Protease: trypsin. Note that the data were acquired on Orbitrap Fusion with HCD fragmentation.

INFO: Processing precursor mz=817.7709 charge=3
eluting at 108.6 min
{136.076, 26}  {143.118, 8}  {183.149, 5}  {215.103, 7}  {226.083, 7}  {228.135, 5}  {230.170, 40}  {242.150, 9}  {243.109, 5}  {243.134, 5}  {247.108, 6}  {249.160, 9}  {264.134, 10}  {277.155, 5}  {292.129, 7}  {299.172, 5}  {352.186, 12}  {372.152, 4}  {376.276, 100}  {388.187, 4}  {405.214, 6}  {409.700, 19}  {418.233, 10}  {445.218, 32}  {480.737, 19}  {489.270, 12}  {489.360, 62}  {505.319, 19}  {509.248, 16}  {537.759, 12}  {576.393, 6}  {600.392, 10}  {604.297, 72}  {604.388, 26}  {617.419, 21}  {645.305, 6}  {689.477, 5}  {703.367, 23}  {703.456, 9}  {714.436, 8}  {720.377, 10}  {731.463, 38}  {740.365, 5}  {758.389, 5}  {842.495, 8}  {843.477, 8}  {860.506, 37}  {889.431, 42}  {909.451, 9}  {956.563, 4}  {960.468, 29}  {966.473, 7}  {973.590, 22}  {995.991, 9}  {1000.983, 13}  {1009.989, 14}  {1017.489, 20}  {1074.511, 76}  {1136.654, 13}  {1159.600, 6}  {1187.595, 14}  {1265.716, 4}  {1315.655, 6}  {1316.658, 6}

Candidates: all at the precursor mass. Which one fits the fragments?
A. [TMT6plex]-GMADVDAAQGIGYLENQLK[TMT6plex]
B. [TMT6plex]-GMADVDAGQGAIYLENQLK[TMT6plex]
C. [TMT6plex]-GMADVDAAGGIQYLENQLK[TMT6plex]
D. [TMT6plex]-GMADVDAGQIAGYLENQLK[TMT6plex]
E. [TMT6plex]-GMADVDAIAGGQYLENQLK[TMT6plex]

Final answer: C, [TMT6plex]-GMADVDAAGGIQYLENQLK[TMT6plex].

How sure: very high, 99%
Peaks accounted for: 136.076 -> immonium Y; 215.103 -> int DV; 228.135 -> int GGI; 230.170 -> cleaved tag; 242.150 -> int IQ; 243.109 -> int NQ; 243.134 -> int LE; 249.160 -> int YL-CO; 264.134 -> int QY-CO; 277.155 -> int YL; 292.129 -> int QY; 299.172 -> int GIQ; 372.152 -> int ENQ; 376.276 -> y1; 405.214 -> int IQY; 418.233 -> b2; 489.270 -> b3; 489.360 -> y2; 600.392 -> y3-NH3; 604.297 -> b4; 617.419 -> y3; 703.367 -> b5; 714.436 -> y4-NH3; 731.463 -> y4; 842.495 -> y5-H2O; 843.477 -> y5-NH3; 860.506 -> y5; 889.431 -> b7; 956.563 -> y6-NH3; 960.468 -> b8; 973.590 -> y6; 1017.489 -> b9; 1074.511 -> b10; 1136.654 -> y7; 1159.600 -> a11; 1187.595 -> b11; 1315.655 -> b12; 1316.658 -> b12 isotope